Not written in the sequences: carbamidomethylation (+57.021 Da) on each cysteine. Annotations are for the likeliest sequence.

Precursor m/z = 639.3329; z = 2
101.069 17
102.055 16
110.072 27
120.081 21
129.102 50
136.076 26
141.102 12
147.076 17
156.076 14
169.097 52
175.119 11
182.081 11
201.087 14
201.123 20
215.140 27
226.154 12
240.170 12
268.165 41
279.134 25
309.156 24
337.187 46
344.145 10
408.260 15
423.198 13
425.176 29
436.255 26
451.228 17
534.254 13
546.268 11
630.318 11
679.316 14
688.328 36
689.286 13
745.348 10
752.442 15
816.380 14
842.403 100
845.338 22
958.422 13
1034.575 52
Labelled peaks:
m/z 182.081: y1
m/z 279.134: y2
m/z 534.254: y5
m/z 688.328: y7
m/z 745.348: y8
m/z 842.403: y9
m/z 169.097: b2
m/z 337.187: b4
m/z 436.255: b5
m/z 141.102: a2
m/z 408.260: a5
m/z 630.318: precursor-18^2+
m/z 268.165: int(PAV)
m/z 309.156: int(PGPG)
m/z 136.076: Y immonium
Proposed sequence: PAPAVPGPGPTGPY
Probability: 98%
Also possible: none in contention
Elemental formula: C60H88N14O17 | Mass error: +4.7 ppm | Share of listed intensity explained: 48% | Protein: MAPK-interacting and spindle-stabilizing protein-like (Mapk1ip1l, Q8BH93) | Protein positions: 104-117 | Order not fixed by the main ion series: P1-A2, P3-A4, P8-G9, P10-G12

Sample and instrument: The material is from Mus musculus. The peptides were analyzed without enzymatic digestion. The experiment used Q Exactive as its mass spectrometer.